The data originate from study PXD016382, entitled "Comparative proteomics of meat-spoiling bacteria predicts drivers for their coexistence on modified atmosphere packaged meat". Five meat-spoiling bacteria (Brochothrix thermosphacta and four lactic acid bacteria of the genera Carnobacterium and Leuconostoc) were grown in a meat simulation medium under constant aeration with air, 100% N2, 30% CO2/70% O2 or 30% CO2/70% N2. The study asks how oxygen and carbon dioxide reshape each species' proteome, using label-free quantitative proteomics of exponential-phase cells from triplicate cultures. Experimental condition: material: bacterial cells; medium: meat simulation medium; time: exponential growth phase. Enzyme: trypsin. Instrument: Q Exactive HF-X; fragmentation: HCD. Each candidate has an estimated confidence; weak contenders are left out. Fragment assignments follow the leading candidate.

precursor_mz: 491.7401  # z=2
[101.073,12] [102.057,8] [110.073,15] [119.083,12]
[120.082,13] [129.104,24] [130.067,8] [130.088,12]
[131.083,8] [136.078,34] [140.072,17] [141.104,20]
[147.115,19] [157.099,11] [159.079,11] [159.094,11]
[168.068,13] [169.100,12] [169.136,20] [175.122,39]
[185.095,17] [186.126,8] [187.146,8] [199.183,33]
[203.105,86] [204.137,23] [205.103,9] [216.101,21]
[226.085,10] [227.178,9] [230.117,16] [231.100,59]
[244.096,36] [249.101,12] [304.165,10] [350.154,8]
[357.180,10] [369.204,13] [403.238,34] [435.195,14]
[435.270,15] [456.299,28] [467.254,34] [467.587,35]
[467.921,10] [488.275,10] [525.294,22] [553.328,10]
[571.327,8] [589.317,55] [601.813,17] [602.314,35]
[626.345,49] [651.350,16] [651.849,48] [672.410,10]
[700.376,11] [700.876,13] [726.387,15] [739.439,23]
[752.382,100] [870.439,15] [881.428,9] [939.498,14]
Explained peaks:
102.057  immonium E
136.078  immonium Y
159.094  immonium W
175.122  y1
203.105  a2
231.100  b2
304.165  y2
403.238  y3
589.317  y4
752.382  y5
881.428  y6
First choice: TEYWVER [confident, 99%]
Calculated monoisotopic mass: 981.4556 Da
Share of listed intensity explained: 33%
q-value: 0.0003
Residues the ladder does not order: none